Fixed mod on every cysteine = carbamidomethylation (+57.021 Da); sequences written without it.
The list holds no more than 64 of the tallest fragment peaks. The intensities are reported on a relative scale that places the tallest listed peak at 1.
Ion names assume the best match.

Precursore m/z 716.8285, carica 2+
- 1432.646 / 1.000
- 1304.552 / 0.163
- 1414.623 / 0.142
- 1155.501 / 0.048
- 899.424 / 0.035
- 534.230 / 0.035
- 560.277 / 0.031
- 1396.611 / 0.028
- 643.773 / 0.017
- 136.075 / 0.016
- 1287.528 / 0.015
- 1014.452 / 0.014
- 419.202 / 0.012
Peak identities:
419.202  b3
534.230  b4
643.773  b11²⁺
899.424  y8
1014.452  y9
1155.501  b10
1432.646  parent
Candidates: {"RFDDAVVQSDMK + a sodium ion in place of a proton (+21.982 Da) (site open)": "40%"}
Precursor neutral mass: 1431.642 Da

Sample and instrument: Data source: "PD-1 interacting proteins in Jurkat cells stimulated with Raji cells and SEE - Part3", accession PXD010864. This one is from Homo sapiens. Sample details: strain: Jurkat T cells with Raji B cells; material: cell lysate; extract: Strep-Tactin affinity purification of PD-1 complexes. The peptides result from digestion with trypsin. Acquisition instrument: Orbitrap Fusion Lumos. Fragment peaks have been charge-reduced to 1+ wherever their charge could be determined.